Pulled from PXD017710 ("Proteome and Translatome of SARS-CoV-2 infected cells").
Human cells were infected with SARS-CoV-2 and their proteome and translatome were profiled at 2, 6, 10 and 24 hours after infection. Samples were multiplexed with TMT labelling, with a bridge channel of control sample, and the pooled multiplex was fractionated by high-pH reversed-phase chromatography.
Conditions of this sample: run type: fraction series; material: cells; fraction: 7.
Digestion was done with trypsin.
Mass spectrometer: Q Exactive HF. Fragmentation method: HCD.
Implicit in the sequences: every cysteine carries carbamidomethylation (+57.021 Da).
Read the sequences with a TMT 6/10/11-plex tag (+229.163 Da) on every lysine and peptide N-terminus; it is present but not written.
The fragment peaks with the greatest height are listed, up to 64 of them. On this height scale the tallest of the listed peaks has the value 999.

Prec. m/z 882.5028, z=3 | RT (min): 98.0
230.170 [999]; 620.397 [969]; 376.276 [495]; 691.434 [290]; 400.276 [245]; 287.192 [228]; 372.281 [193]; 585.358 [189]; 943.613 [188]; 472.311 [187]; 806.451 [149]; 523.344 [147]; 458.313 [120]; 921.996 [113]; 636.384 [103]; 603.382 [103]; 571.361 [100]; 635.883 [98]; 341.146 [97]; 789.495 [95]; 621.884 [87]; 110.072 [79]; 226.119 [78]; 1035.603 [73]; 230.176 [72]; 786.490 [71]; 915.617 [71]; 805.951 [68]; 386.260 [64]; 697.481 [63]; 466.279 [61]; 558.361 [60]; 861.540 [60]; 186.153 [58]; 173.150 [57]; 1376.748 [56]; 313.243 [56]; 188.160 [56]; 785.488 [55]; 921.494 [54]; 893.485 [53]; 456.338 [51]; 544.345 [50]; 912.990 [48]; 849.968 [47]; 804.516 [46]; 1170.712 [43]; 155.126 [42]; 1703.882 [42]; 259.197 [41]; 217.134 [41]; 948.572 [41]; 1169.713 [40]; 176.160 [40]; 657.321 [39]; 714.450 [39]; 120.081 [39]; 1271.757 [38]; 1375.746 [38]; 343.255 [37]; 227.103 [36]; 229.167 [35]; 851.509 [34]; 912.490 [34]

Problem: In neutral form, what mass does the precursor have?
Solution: Result 2644.487 Da; calc: (m/z − 1.00728) × 3.

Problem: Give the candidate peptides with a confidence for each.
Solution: GIWKPETPQDSSGLAPFK
Confidence: almost certain

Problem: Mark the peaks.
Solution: imm. F (120.081) | internal PQ (226.119) | internal PE (227.103) | whole tag (230.170) | a1 (259.197) | b1 (287.192) | internal PQD (341.146) | a2 (372.281) | y1 (376.276) | b2 (400.276) | y7-NH3++ (466.279) | b4++ (472.311) | y2 (523.344) | internal WK (544.345) | a3 (558.361) | b6++ (585.358) | y3 (620.397) | b7++ (635.883) | b7++ iso1 (636.384) | y4 (691.434) | y5 (804.516) | b10++ (805.951) | y6 (861.540) | b13-H2O++ (912.490) | b13-H2O++ iso1 (912.990) | a4 (915.617) | b13++ (921.494) | b13++ iso1 (921.996) | b4 (943.613) | y7 (948.572) | y8 (1035.603) | b6 (1169.713) | b6 iso1 (1170.712) | y11 (1375.746) | y11 iso1 (1376.748)

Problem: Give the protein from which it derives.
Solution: WASH complex subunit 2A (WASHC2A, Q641Q2), residues 929 to 946 (not unique: other genes encoding it, 1).

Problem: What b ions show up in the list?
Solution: b1, b2, b4, b6, b7, b10 and b13.